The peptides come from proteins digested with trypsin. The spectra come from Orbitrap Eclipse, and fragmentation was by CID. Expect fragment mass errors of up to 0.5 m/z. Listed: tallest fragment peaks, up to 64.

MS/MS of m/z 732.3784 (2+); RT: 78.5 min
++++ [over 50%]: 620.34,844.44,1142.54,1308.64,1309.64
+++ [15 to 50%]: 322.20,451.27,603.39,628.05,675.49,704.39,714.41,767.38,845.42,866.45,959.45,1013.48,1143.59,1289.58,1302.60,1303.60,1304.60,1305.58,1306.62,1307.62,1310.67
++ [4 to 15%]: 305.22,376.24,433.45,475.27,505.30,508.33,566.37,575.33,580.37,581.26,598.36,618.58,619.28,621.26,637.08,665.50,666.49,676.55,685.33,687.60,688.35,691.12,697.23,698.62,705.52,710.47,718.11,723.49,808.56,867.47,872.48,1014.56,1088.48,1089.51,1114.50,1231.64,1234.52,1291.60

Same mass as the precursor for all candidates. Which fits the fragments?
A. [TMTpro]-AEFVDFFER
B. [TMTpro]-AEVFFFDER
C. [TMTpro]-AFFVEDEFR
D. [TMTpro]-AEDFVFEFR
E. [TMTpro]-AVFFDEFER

Which one? D, [TMTpro]-AEDFVFEFR.

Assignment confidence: firm
What each peak is: 1142.54 b_7+; 844.44 y_6+; 620.34 b_3+; 322.20 y_2+; 866.45 b_5+; 845.42 y_6+ M+1; 1013.48 b_6+; 451.27 y_3+; 1143.59 b_7+ M+1; 767.38 b_4+; 1289.58 b_8+; 959.45 y_7+; 1088.48 y_8+; 723.49 precursor-H2O++; 621.26 b_3+ M+1; 305.22 y_2-NH3+; 867.47 b_5+ M+1; 376.24 b_1+; 505.30 b_2+; 598.36 y_4+; 697.23 y_5+; 581.26 y_4-NH3+; 1114.50 a_7+; 580.37 y_4-H2O+; 1089.51 y_8+ M+1; 1014.56 b_6+ M+1